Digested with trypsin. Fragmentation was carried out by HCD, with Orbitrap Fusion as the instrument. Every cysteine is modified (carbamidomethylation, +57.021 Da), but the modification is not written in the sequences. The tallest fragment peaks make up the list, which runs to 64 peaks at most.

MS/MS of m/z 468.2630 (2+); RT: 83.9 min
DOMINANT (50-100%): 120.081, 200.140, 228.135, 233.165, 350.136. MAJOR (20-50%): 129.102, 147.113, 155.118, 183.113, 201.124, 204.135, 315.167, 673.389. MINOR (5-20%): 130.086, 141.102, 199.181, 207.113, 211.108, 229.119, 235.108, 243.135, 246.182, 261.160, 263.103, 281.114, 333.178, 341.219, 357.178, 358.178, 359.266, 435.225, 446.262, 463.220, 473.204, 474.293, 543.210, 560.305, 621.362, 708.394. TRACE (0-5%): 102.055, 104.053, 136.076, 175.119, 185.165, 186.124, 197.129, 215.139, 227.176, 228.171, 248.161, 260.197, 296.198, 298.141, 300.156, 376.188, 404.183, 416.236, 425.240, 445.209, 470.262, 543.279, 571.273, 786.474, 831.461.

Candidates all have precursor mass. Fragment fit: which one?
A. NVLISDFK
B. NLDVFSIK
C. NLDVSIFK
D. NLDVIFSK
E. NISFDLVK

E
For the b and y ions, the match counts are 1 for A, 4 for B, 3 for C, 3 for D and 8 for E.

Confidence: 99%
Matched peaks: y1 = 147.113 | y2 = 246.182 | y3 = 359.266 | y4 = 474.293 | y5 = 621.362 | y6 = 708.394 | b2 = 228.135 | b3 = 315.167 | y1-H2O = 129.102 | y1-NH3 = 130.086 | y2-H2O = 228.171 | b2-NH3 = 211.108 | b3-NH3 = 298.141 | b4-NH3 = 445.209 | a2 = 200.140 | int IS-H2O = 183.113 | int IS = 201.124 | int SF-CO = 207.113 | int DL = 229.119 | int SF = 235.108 | int FD = 263.103 | int SFD = 350.136 | int FDL = 376.188 | int ISFD = 463.220 | Imm-F = 120.081